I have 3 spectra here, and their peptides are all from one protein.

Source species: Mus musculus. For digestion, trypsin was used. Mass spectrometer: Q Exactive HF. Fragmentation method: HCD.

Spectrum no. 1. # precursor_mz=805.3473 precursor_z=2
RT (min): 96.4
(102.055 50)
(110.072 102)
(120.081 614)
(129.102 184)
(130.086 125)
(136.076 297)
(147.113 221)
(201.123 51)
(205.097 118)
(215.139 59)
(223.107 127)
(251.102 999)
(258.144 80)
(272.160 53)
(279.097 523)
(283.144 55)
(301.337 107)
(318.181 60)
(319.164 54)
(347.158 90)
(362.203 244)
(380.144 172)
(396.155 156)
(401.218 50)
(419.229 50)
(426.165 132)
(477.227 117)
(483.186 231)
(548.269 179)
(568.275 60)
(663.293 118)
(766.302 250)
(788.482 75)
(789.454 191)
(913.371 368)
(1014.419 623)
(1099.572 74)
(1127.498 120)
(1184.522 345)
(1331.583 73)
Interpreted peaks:
y1 +K 147.11
y3 +SQ 362.20
y4 +D 477.23
y5 +A 548.27
y6 +D 663.29
y7 +C 766.30
y8 +F 913.37
y9 +T 1014.42
y10 +L 1127.50
y11 +G 1184.52
y12 +F 1331.58
b2 +DY 279.10
b3 +F 426.17
b4 +G 483.19
y1-H2O 129.10
y1-NH3 130.09
y2-NH3 258.14
a2 251.10
int FG 205.10
int LT 215.14
int GLT 272.16
int FGL 318.18
int FGLT 419.23
F immonium 120.08
Y immonium 136.08
What it could be:
1) DYFGLTFCDADSQK (confidence 99%)

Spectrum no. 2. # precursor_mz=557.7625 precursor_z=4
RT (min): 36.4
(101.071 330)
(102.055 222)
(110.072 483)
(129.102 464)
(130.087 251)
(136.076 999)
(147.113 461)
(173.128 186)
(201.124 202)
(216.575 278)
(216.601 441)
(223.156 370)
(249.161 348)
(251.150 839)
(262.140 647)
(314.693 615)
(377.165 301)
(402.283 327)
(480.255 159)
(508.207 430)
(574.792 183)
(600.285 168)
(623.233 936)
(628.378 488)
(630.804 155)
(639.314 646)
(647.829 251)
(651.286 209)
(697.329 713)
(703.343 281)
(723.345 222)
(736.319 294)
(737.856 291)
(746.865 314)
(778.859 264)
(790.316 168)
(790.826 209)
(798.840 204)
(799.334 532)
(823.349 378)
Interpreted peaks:
y1 +K 147.11
y2 +D 262.14
y3 +D 377.17
y4 +M 508.21
y5 +D 623.23
y6 +L 736.32
y7 +S 823.35
b2 +HL 251.15
b4 +TQ 480.26
b6 +QD 723.35
b10^2+ 574.79
b11^2+ +E 639.31
b12^2+ +Q 703.34
b13^2+ +S 746.87
y1-H2O 129.10
y1-NH3 130.09
b11-NH3^2+ 630.80
b13-H2O^2+ 737.86
a2 223.16
int SL-CO 173.13
int SL 201.12
Q immonium 101.07
E immonium 102.06
H immonium 110.07
What it could be:
1) HLTQQDTRPAEQSLDMDDK (confidence 99%)

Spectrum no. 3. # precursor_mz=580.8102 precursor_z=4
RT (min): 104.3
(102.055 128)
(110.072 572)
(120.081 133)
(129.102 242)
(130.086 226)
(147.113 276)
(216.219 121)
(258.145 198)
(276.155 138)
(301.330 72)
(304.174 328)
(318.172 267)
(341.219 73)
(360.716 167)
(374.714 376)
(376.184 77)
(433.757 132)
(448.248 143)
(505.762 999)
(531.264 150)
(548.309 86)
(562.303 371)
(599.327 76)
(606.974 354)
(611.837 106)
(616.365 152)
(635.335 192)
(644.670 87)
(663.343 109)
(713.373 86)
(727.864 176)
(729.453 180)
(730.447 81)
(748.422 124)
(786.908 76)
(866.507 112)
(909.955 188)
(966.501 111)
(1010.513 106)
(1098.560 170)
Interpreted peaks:
y1 +K 147.11
y2 +E 276.16
y5 +NLL 616.37
y6 +L 729.45
y7 +H 866.51
y7^2+ 433.76
y9 +CE 1098.56
y12^2+ +DLV 713.37
y13^2+ +F 786.91
b6 635.34
b6^2+ 318.17
b7 +L 748.42
b7^2+ 374.71
b8^2+ +F 448.25
b9 +D 1010.51
b9^2+ 505.76
b10^2+ +L 562.30
b11^2+ +V 611.84
b12^2+ +C 663.34
b13^2+ +E 727.86
b14^3+ +H 531.26
b16^2+ +LN 909.96
b16^3+ 606.97
b17^2+ +L 966.50
b17^3+ 644.67
y1-H2O 129.10
y1-NH3 130.09
y2-H2O 258.15
int QVL 341.22
int LFD 376.18
E immonium 102.06
H immonium 110.07
F immonium 120.08
What it could be:
1) HGRGQVLFDLVCEHLNLLEK (confidence 99%)

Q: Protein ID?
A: Band 4.1-like protein 1 (Epb41l1, Q9Z2H5).

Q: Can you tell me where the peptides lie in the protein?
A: HLTQQDTRPAEQSLDMDDK (48-66), HGRGQVLFDLVCEHLNLLEK (116-135), DYFGLTFCDADSQK (136-149).

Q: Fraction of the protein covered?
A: That is 53 of 879 residues, so 6%.